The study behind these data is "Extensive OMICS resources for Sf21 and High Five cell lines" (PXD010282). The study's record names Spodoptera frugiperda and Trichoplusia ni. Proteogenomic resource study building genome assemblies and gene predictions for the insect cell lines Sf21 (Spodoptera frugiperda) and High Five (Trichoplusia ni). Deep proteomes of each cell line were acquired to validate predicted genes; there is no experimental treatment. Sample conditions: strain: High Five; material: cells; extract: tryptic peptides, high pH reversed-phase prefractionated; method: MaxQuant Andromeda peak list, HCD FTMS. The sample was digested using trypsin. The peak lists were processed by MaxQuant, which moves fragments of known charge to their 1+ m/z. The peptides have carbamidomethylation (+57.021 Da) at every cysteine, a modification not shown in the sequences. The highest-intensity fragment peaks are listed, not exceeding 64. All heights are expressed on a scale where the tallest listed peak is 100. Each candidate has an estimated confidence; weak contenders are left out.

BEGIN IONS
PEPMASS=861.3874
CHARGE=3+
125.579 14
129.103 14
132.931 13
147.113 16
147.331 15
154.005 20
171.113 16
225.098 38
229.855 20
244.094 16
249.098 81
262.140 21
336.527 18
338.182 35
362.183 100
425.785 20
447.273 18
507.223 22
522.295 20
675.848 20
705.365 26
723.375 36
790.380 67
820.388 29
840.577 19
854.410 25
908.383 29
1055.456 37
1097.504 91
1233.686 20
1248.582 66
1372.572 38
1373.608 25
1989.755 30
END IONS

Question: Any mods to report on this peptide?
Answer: No, none.

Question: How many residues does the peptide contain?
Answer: Number of residues: 23.

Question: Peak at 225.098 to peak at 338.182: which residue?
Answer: The gap comes to 113.084. The residue that fits is leucine or isoleucine (L/I), residue mass 113.084.

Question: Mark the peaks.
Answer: 147.113: y1 | 262.140: y2 | 507.223: y4 | 908.383: y8 | 1055.456: y9 | 1372.572: y12 | 225.098: b2 | 338.182: b3 | 522.295: b5 | 723.375: b7 | 854.410: b8 | 1097.504: b10 | 129.103: y1-H2O | 705.365: b7-H2O | 244.094: int. NE

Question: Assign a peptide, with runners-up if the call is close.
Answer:
#1 SHIALSNMNEISTEFDSQANMDK, 0.99

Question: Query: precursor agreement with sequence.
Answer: Computed m/z 861.3881, giving -0.8 ppm error.

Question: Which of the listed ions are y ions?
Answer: y1, y2, y4, y8, y9 and y12.

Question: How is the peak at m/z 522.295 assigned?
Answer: m/z 522.295, ion b5, the first 5 residues (SHIAL), charge 1+.

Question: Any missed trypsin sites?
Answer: No missed cleavages.